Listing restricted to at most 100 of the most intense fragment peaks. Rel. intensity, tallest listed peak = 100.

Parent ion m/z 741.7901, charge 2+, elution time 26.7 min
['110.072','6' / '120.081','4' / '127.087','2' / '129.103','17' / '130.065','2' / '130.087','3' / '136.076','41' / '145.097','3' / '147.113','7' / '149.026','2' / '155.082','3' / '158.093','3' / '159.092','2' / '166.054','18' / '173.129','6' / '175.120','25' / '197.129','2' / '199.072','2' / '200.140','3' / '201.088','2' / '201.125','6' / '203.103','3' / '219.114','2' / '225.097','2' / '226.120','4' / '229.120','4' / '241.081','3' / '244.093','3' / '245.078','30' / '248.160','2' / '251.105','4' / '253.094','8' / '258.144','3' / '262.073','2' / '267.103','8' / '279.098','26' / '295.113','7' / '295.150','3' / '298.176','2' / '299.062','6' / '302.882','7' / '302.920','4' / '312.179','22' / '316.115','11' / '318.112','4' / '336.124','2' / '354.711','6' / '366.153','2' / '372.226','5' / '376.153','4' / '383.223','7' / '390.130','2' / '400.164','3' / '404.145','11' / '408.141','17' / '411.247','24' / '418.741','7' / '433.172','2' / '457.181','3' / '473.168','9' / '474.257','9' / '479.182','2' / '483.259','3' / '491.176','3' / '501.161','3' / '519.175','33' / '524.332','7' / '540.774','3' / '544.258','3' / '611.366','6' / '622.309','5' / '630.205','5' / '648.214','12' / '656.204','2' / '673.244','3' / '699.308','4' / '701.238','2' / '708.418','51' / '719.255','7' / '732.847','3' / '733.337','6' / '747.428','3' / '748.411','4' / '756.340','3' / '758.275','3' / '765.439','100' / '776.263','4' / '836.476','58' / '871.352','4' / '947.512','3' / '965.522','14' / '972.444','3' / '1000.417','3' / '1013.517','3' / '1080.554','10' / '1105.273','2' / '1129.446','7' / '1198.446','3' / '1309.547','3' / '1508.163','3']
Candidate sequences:
1. DHFGLEGDEESTM(+15.99) - high, 90%
Mods: oxidation on M13; Matched intensity: 10%; Cleavages seen: 10 of 12; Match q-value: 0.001; Protein: Talin-1 (TLN1, Q9Y490); Neutral mass: 1481.566 Da; Termini: one end was not made by the enzyme
Peaks accounted for:
110.07	immonium H
120.08	immonium F
166.05	y1
203.10	y2-CH4SO
225.10	a2
253.09	b2
267.10	y2
336.12	y3-H2O
400.16	b3
457.18	b4
699.31	b6
756.34	b7
871.35	b8
1000.42	b9
1129.45	b10
1198.45	b11-H2O

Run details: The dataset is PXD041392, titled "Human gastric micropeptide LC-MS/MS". The biological material was derived from Homo sapiens. The protein sample was treated with trypsin for digestion. For these measurements the instrument was Orbitrap Fusion Lumos and fragmentation was done by HCD.